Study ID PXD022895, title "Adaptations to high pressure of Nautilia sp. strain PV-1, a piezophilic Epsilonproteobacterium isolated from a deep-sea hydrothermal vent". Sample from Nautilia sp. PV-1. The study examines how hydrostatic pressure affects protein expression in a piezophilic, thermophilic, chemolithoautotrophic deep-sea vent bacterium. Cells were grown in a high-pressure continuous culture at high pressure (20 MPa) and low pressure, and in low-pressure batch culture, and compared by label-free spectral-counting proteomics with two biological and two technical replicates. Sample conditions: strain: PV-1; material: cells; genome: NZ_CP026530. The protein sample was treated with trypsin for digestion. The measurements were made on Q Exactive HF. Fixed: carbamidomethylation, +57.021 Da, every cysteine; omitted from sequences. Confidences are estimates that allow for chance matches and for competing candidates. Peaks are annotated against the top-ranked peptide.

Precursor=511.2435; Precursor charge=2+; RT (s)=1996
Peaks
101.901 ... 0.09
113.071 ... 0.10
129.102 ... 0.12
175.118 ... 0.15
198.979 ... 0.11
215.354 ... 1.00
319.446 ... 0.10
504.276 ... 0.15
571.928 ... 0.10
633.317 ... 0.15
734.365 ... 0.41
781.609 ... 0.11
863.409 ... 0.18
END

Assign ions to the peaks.
y1 +R = 175.118; y4 +ESL = 504.276; y5 +E = 633.317; y6 +T = 734.365; y7 +E = 863.409

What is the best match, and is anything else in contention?
#1 GTETEESLR | 99%

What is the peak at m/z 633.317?
m/z 633.317 is due to y5, that is, the last 5 residues (EESLR), charge 1+.